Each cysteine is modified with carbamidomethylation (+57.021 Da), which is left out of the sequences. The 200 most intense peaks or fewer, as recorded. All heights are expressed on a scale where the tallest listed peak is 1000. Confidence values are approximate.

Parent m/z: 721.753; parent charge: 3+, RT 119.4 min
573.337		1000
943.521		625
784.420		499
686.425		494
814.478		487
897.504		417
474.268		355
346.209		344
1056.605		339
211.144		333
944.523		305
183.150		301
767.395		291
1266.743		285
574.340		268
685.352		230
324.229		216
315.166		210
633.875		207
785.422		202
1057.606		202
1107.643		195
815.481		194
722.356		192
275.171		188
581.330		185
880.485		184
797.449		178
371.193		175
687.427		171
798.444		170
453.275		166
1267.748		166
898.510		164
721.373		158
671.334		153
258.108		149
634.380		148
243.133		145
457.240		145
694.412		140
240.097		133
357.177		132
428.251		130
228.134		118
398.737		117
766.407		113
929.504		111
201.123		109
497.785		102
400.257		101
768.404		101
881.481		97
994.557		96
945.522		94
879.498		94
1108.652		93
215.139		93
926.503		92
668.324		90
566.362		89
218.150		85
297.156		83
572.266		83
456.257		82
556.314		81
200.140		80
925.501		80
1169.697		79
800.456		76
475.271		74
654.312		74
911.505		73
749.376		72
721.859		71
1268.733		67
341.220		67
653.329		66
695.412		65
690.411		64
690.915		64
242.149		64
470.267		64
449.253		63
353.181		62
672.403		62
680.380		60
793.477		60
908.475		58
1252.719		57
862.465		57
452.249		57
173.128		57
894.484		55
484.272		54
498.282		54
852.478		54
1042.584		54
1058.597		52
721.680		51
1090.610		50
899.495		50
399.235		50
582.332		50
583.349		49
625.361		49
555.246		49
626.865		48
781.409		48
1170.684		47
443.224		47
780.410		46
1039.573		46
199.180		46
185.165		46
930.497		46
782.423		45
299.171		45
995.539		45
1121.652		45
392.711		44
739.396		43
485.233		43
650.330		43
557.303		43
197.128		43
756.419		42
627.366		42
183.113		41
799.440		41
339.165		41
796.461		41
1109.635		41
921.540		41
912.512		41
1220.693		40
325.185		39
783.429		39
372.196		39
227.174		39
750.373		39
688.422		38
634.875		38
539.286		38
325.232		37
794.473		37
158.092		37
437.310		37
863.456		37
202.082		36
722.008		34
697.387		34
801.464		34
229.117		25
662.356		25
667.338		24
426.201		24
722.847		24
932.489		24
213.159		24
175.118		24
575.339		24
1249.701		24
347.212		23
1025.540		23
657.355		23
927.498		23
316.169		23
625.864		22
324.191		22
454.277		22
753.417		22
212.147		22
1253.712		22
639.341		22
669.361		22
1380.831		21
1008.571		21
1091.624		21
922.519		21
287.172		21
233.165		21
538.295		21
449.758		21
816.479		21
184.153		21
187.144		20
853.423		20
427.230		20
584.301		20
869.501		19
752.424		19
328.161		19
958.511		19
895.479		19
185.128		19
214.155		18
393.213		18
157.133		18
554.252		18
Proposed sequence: ISNIQEILPLLEQVVQAGAK
Certainty: near certain, 99%
Other candidates: nothing close
Modified residues: none | Elemental formula: C97H167N25O30 | Theoretical neutral mass: 2162.2311 Da | Bonds covered: 16 of 19 | Neutral mass: 2162.237 Da | Order not fixed by the main ion series: I1-S2, A19-K20
Identified fragments:
mz,ion
218.150,y2 +AK
275.171,y3 +G
346.209,y4 +A
474.268,y5 +Q
573.337,y6 +V
287.172,y6²⁺
672.403,y7 +V
800.456,y8 +Q
929.504,y9 +E
1042.584,y10 +L
1252.719,y12 +PL
626.865,y12²⁺
201.123,b2 +IS
315.166,b3 +N
428.251,b4 +I
556.314,b5 +Q
685.352,b6 +E
1008.571,b9 +ILP
1121.652,b10 +L
200.140,y2-H2O
457.240,y5-NH3
183.113,b2-H2O
297.156,b3-H2O
538.295,b5-H2O
539.286,b5-NH3
667.338,b6-H2O
668.324,b6-NH3
781.409,b7-NH3
894.484,b8-NH3
173.128,a2
400.257,a4
657.355,a6
299.171,internal-VQA
324.229,internal-ILP
328.161,internal-QAGA
339.165,internal-EQV-H2O
353.181,internal-IQE-H2O
357.177,internal-EQV
371.193,internal-IQE
437.310,internal-ILPL
443.224,internal-SNIQ
485.233,internal-NIQE
581.330,internal-PLLEQ
316.169,b3+i
325.232,internal-ILP+i
347.212,y4+i
372.196,internal-IQE+i
475.271,y5+i
574.340,y6+i
575.339,y6+2i
582.332,internal-PLLEQ+i
627.366,y12²⁺+i
801.464,y8+i
1253.712,y12+i

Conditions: Protein cleavage by trypsin.